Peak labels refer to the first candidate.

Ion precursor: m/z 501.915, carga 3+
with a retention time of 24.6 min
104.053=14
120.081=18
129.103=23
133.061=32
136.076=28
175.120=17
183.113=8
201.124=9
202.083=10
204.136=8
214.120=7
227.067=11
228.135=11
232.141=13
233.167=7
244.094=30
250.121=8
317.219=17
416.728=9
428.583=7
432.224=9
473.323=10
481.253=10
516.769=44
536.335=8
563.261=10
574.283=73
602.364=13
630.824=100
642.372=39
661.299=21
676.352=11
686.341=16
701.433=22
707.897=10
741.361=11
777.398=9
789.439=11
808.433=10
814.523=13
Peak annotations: y11^2 630.824, y10^2 574.283, y9^2 516.769, b2 244.094, y1 175.120, y12-NH3^2 686.341, imm(M) 104.053, y2 232.141, y6 676.352, b2-NH3 227.067, y5 563.261, y8^2 481.253, y7^2 416.728, y4 432.224
Top candidate: DQLDAERIMAEGR
Estimated probability: 0.99
Protein: ThiH protein (thiH, Q72AA4); Location: 102-114; Protein's organism: Nitratidesulfovibrio vulgaris; Precursor neutral mass: 1502.723 Da; Order not shown by the fragments: D1-Q2, A10-E11

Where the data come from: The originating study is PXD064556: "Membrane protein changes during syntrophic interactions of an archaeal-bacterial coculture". Species in the dataset: Nitratidesulfovibrio vulgaris str. Hildenborough and Methanococcus maripaludis S2. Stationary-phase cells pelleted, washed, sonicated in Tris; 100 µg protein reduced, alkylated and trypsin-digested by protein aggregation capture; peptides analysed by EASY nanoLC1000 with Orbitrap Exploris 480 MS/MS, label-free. The proteins underwent trypsin digestion. Spectra from Orbitrap Exploris 480, fragmentation method HCD.